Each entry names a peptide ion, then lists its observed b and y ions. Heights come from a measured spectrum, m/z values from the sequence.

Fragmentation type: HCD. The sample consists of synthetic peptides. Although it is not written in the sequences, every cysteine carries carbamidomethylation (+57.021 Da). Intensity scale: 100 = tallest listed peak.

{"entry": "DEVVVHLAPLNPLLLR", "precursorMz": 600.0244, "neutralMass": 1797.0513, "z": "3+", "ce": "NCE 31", "msms": [[175.12, 11, "y1"], [245.08, 48, "b2"], [288.20, 9, "y2"], [306.22, 34, "y5²⁺"], [340.17, 2, "b6²⁺"], [344.15, 13, "b3"], [363.24, 2, "y6²⁺"], [396.72, 3, "b7²⁺"], [401.29, 21, "y3"], [432.23, 6, "b8²⁺"], [443.21, 7, "b4"], [468.31, 6, "y8²⁺"], [480.76, 5, "b9²⁺"], [514.37, 15, "y4"], [542.28, 4, "b5"], [611.42, 100, "y5"], [628.90, 8, "y11²⁺"], [678.43, 3, "y12²⁺"], [679.34, 14, "b6"], [725.47, 36, "y6"], [727.96, 4, "y13²⁺"], [777.50, 9, "y14²⁺"], [792.43, 22, "b7"], [838.55, 9, "y7"], [863.46, 58, "b8"], [935.60, 33, "y8"], [960.51, 3, "b9"], [1006.64, 18, "y9"], [1073.60, 10, "b10"], [1119.72, 9, "y10"], [1187.64, 8, "b11"]]}

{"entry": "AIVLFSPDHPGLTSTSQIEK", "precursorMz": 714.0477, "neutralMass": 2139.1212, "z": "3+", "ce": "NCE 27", "msms": [[147.11, 3, "y1"], [185.13, 46, "b2"], [276.16, 6, "y2"], [284.20, 53, "b3"], [389.24, 3, "y3"], [397.28, 9, "b4"], [544.35, 2, "b5"], [580.81, 5, "y11²⁺"], [604.33, 2, "y5"], [631.38, 2, "b6"], [649.34, 9, "y12²⁺"], [706.85, 2, "y13²⁺"], [755.38, 39, "y14²⁺"], [792.41, 3, "y7"], [798.90, 53, "y15²⁺"], [872.43, 100, "y16²⁺"], [893.46, 3, "y8"], [928.97, 62, "y17²⁺"], [978.51, 50, "y18²⁺"], [1063.56, 2, "y10"], [1160.62, 22, "y11"], [1297.67, 1, "y12"]]}

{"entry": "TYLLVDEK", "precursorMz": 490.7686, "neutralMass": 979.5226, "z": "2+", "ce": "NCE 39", "msms": [[147.11, 53, "y1"], [265.12, 78, "b2"], [276.16, 70, "y2"], [378.20, 9, "b3"], [391.18, 100, "y3"], [490.25, 64, "y4"], [603.33, 38, "y5"], [716.42, 32, "y6"], [879.48, 2, "y7"]]}

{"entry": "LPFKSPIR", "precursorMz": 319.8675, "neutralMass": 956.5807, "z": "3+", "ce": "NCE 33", "msms": [[175.12, 41, "y1"], [193.13, 7, "y3²⁺"], [211.14, 9, "b2"], [288.20, 19, "y2"], [300.70, 6, "y5²⁺"], [385.26, 60, "y3"], [472.29, 97, "y4"], [600.38, 100, "y5"], [747.45, 66, "y6"]]}

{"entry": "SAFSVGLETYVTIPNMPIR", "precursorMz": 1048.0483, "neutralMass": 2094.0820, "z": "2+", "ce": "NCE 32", "msms": [[159.08, 4, "b2"], [175.12, 5, "y1"], [306.14, 7, "b3"], [385.26, 9, "y3"], [393.18, 5, "b4"], [492.25, 2, "b5"], [516.30, 3, "y4"], [549.27, 3, "b6"], [630.34, 2, "y5"], [662.35, 2, "b7"], [727.39, 100, "y6"], [791.39, 2, "b8"], [840.48, 14, "y7"], [892.44, 2, "b9"], [941.52, 33, "y8"], [1040.59, 31, "y9"], [1055.50, 1, "b10"], [1203.66, 21, "y10"], [1304.70, 30, "y11"], [1433.75, 26, "y12"], [1546.83, 8, "y13"], [1603.85, 34, "y14"], [1702.92, 4, "y15"], [1789.95, 2, "y16"]]}

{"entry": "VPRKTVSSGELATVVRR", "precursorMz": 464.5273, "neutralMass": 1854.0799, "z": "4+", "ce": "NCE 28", "msms": [[175.12, 7, "y1"], [291.69, 16, "b5²⁺"], [315.71, 3, "y5²⁺"], [341.22, 16, "b6²⁺"], [351.22, 5, "y6²⁺"], [353.23, 1, "b3"], [363.21, 1, "y10³⁺"], [384.74, 5, "b7²⁺"], [392.22, 2, "y11³⁺"], [407.77, 13, "y7²⁺"], [428.26, 3, "b8²⁺"], [430.29, 2, "y3"], [456.77, 3, "b9²⁺"], [472.29, 8, "y8²⁺"], [481.32, 9, "b4"], [500.80, 35, "y9²⁺"], [521.29, 4, "b10²⁺"], [544.31, 49, "y10²⁺"], [553.66, 6, "y15³⁺"], [561.00, 3, "b16³⁺"], [577.83, 3, "b11²⁺"], [582.37, 15, "b5"], [586.01, 100, "y16³⁺"], [587.83, 92, "y11²⁺"], [637.36, 7, "y12²⁺"], [663.87, 1, "b13²⁺"], [681.44, 3, "b6"], [687.89, 2, "y13²⁺"]]}

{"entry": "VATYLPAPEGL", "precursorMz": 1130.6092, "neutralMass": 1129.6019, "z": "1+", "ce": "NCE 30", "msms": [[171.11, 2, "b2"], [272.16, 7, "b3"], [415.22, 100, "y4"], [435.22, 6, "b4"], [486.26, 10, "y5"], [548.31, 7, "b5"], [583.31, 56, "y6"], [645.36, 3, "b6"], [696.39, 8, "y7"], [716.40, 3, "b7"]]}

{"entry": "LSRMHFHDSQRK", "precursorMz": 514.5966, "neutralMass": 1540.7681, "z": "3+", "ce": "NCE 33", "msms": [[147.11, 8, "y1"], [259.66, 5, "y4²⁺"], [313.17, 26, "b5²⁺"], [357.22, 8, "b3"], [385.70, 88, "y6²⁺"], [386.70, 21, "b6²⁺"], [455.23, 28, "b7²⁺"], [459.23, 37, "y7²⁺"], [488.26, 5, "b4"], [512.74, 34, "b8²⁺"], [518.30, 48, "y4"], [527.76, 5, "y8²⁺"], [556.26, 5, "b9²⁺"], [593.28, 4, "y9²⁺"], [625.32, 73, "b5"], [633.33, 100, "y5"], [714.85, 19, "y11²⁺"], [770.39, 45, "y6"], [772.39, 65, "b6"], [917.46, 7, "y7"]]}

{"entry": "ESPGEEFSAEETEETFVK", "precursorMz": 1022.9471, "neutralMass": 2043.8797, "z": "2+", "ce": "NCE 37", "msms": [[147.11, 93, "y1"], [246.18, 84, "y2"], [371.16, 39, "b4"], [393.25, 53, "y3"], [494.30, 100, "y4"], [500.20, 59, "b5"], [623.34, 48, "y5"], [629.24, 58, "b6"], [752.38, 46, "y6"], [776.31, 40, "b7"], [853.43, 48, "y7"], [982.47, 68, "y8"], [1111.52, 43, "y9"], [1182.55, 49, "y10"], [1269.58, 83, "y11"], [1416.65, 43, "y12"], [1731.76, 24, "y15"]]}